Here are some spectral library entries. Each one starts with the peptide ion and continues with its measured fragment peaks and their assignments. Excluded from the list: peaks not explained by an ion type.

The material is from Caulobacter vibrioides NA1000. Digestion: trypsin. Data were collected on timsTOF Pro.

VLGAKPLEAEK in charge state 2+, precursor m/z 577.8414
270.177	13	b3
276.151	38	y2
340.187	14	internal PLE
341.213	26	b4
407.735	21	y7++
411.221	23	internal PLEA
469.312	14	b5
471.762	106	y9++
476.231	29	y4
540.263	25	internal PLEAE
668.360	16	y6-H2O
686.372	271	y6
797.428	14	y7-NH3
808.492	62	b8
814.467	100	y7
885.499	62	y8
924.517	30	y9-H2O
942.525	234	y9
1008.572	33	b10
1055.611	15	y10
1154.672	999	precursor
Match confidence: confident, 99%